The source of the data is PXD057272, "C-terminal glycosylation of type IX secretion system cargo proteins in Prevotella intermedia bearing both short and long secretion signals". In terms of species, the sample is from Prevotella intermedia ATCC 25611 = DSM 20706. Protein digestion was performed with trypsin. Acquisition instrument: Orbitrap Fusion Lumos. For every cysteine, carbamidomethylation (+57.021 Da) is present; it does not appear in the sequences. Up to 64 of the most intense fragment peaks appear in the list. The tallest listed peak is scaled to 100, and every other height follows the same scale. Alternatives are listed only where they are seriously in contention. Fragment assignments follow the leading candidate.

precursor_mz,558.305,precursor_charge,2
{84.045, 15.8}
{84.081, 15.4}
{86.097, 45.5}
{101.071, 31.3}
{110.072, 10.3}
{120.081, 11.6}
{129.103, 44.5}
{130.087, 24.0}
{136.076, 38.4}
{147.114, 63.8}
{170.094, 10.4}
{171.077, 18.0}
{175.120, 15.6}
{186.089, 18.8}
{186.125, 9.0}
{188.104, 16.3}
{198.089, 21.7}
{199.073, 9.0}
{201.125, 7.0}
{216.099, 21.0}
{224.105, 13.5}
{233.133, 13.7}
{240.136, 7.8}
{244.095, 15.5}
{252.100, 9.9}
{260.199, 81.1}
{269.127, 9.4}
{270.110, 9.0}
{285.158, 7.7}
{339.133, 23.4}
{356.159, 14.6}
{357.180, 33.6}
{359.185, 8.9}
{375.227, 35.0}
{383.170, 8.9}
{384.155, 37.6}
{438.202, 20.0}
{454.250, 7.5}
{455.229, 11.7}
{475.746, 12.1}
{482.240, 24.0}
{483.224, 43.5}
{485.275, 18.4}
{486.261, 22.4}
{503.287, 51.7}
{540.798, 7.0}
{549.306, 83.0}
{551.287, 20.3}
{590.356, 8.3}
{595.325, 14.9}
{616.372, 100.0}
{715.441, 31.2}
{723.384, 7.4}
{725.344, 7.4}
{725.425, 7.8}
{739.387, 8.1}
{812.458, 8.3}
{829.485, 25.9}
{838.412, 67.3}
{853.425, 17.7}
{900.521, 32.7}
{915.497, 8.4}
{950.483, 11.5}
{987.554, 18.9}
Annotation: 616.37 = y5; 549.31 = precursor-H2O²⁺; 260.20 = y2; 838.41 = b8-H2O; 147.11 = y1; 503.29 = y4; 86.10 = immonium L/I; 129.10 = y1-H2O; 483.22 = b5-NH3; 384.16 = b4-NH3; 375.23 = y3; 357.18 = int IQD; 900.52 = y8; 101.07 = a1; 715.44 = y6; 829.49 = y7; 482.24 = b5-H2O; 130.09 = y1-NH3; 486.26 = y4-NH3; 198.09 = b2-H2O; 216.10 = b2; 987.55 = y9; 186.09 = int AN; 485.28 = y4-H2O; 188.10 = a2; 84.05 = immonium Q-NH3; 244.10 = int QD; 84.08 = immonium K-NH3; 595.33 = b6-H2O; 269.13 = b3-H2O; 199.07 = b2-NH3; 270.11 = b3-NH3; 383.17 = b4-H2O; 812.46 = y7-NH3; 285.16 = int ANV; 723.38 = b7-H2O
Candidates:
#1 QSANVIQDIK, confident, 99%
PTMs: none
Share of listed intensity explained: 76%
Bond coverage: 9 of 9
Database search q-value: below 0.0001
Observed mass: 1114.595 Da